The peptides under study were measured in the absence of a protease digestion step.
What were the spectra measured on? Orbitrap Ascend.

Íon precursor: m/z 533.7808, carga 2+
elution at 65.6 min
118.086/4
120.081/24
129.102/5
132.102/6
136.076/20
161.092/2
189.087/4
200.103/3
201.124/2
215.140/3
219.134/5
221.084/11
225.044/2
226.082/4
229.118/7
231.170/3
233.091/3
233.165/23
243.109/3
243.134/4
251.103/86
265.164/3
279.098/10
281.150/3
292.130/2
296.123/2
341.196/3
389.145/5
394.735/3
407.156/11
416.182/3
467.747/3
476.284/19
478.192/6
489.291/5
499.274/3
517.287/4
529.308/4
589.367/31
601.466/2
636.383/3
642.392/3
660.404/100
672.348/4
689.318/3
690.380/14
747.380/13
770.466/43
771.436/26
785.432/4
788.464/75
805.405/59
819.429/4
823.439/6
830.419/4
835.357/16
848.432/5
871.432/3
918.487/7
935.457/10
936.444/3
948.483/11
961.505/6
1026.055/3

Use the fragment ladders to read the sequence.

The precursor appears at m/z 533.7808 with charge 2+; its neutral mass is 1065.547 Da.

The y ladder begins at 19.018 (water plus a proton) and is read from the C-terminus:
y1 132.102: +113.084 = L/I
y2 219.134: +87.032 = S
y4 476.284: +257.150 = a gap consistent with E + K, or R + T
y5 589.367: +113.083 = L/I
y6 660.404: +71.037 = A
y7 788.464: +128.060 = Q
Last y -> MH+ (whole peptide): 278.09 = a gap consistent with D + Y, or F + M, or M + M(+15.99)

Here is the b series, read from the N-terminus and starting from a proton (1.007):
b2 279.098: +278.091 = a gap consistent with D + Y, or F + M, or M + M(+15.99)
b3 407.156: +128.058 = Q
b4 478.192: +71.036 = A
b6 747.380: +269.188 = a gap consistent with L/I + R
b7 848.432: +101.052 = T
b8 935.457: +87.025 = S
Whole peptide (MH+, less water) minus the last b ion: 113.09 = L/I

Across the two ladders, b 747.380 to the complement of y 476.284: 156.10 = R

That gives [278.091]QALRTSL; these steps do not settle the rest. Any L could be I.

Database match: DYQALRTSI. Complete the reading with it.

278.091: DY, 278.090 by calculation
Calculated mass 1065.545 Da; observed 1065.547 Da.

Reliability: 99%
Peak labels: 132.102 [y(1)]; 219.134 [y(2)]; 476.284 [y(4)]; 589.367 [y(5)]; 660.404 [y(6)]; 788.464 [y(7)]; 394.735 [y(7)++]; 279.098 [b(2)]; 407.156 [b(3)]; 478.192 [b(4)]; 747.380 [b(6)]; 848.432 [b(7)]; 935.457 [b(8)]; 201.124 [y(2)-H2O]; 642.392 [y(6)-H2O]; 771.436 [y(7)-NH3]; 389.145 [b(3)-H2O]; 830.419 [b(7)-H2O]; 251.103 [a(2)]; 161.092 [TS-CO internal]; 189.087 [TS internal]; 200.103 [QA internal]; 292.130 [YQ internal]; 136.076 [immonium Y]